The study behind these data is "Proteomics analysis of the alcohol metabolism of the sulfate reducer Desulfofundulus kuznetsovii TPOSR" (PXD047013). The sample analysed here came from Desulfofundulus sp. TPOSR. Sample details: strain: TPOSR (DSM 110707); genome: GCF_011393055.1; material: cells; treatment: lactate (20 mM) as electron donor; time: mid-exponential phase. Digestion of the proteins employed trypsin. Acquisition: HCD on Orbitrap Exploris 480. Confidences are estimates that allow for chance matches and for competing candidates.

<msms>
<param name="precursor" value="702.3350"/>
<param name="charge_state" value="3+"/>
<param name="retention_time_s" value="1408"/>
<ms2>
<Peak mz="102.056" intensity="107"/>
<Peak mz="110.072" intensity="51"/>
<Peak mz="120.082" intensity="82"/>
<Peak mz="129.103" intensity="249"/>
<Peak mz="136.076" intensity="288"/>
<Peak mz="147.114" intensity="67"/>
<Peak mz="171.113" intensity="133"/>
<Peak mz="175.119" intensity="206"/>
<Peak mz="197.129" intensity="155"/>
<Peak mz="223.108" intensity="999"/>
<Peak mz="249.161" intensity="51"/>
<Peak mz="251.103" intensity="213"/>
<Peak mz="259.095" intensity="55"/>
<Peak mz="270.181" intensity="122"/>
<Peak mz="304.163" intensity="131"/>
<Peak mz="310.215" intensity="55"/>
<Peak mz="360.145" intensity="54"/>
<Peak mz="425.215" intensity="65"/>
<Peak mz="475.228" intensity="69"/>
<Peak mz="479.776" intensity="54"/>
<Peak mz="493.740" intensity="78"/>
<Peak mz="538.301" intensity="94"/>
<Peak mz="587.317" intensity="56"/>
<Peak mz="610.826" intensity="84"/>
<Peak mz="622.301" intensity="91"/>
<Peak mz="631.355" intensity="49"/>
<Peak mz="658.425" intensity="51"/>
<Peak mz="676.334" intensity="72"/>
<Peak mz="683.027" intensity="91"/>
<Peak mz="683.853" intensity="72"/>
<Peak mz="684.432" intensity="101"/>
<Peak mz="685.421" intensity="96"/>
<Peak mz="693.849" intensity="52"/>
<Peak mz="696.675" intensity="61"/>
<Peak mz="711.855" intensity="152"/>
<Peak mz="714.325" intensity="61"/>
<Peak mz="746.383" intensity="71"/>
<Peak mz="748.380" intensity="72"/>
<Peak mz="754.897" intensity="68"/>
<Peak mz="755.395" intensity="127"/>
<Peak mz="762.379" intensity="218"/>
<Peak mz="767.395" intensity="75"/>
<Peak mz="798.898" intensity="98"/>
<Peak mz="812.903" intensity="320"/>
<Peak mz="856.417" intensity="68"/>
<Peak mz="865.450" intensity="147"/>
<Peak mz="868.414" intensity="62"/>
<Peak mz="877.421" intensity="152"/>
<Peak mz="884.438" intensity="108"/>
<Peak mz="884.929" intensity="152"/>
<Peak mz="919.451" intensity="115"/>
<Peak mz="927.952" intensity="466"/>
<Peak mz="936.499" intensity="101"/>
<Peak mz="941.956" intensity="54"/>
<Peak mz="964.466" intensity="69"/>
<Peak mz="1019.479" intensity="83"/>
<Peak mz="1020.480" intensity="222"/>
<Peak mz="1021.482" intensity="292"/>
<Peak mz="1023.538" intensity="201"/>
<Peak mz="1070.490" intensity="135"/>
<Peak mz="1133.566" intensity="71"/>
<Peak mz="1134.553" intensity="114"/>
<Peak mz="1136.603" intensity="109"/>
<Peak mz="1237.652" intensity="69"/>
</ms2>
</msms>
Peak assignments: y1 +K (147.114), y5 (631.355), y7 +YA (865.450), y8 +A (936.499), y9 +S (1023.538), y10 +L (1136.603), y11 +T (1237.652), y12++ +E (683.853), y13++ +E (748.380), y14++ +T (798.898), y16++ +GN (884.438), y17++ +S (927.952), b2 +SY (251.103), y1-H2O (129.103), y8-NH3 (919.451), y11-NH3++ (610.826), a2 (223.108), Imm-E (102.056), Imm-Y (136.076)
Peptide: SYSGNTEETLSAYAQAREK [99%]
Modified residues: none
Molecular formula: C88H137N25O35
Mass error: +5.8 ppm
Explained intensity: 44%
Bonds covered: 12 of 18
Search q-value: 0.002
Observed mass: 2103.983 Da
Order not fixed by the main ion series: S1-Y2, G4-N5, Y13-A14, Q15-E18